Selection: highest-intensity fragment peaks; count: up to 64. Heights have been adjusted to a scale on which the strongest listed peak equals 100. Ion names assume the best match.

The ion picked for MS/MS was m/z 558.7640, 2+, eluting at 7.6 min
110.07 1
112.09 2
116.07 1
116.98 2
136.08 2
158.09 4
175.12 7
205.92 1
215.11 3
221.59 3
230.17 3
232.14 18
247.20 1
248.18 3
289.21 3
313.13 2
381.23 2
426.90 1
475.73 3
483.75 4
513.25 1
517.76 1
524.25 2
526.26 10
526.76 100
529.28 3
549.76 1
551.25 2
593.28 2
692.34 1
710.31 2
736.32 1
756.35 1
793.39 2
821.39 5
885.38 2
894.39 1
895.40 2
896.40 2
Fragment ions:
m/z 175.12: y1
m/z 232.14: y2
m/z 524.25: y4
m/z 593.28: b3
m/z 756.35: b4
m/z 885.38: b5
m/z 158.09: y1-NH3
m/z 215.11: y2-NH3
m/z 736.32: y6-CH4SO
m/z 529.28: b3-CH4SO
m/z 692.34: b4-CH4SO
m/z 821.39: b5-CH4SO
m/z 289.21: a1
m/z 526.76: precursor-CH4SO++
m/z 549.76: precursor-H2O++
m/z 112.09: immonium R-NH3
m/z 136.08: immonium Y
m/z 230.17: cleaved tag
Potential peptides:
1. (tmt)-SM(ox)EYEGR (98%)
Monoisotopic mass: 1115.5120 Da | Error: +1.3 ppm | Matched intensity: 77% | Cleavages seen: 4 of 6 | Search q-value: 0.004 | From protein: ABC transporter substrate-binding protein (DQK91_02325, A0A6P1ZQC5) | Position in protein: 119-125 | Precursor neutral mass: 1115.513 Da | Stretches of unproven order: S1-E3

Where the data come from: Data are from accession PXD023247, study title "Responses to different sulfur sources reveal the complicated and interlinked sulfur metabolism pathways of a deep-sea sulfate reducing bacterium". Origin (species): Oceanidesulfovibrio marinus. Recorded for this sample: run type: fraction series; strain: CS1; material: cells. The peptides result from digestion with trypsin. The instrument in this experiment was Q Exactive Plus; ions were fragmented by HCD.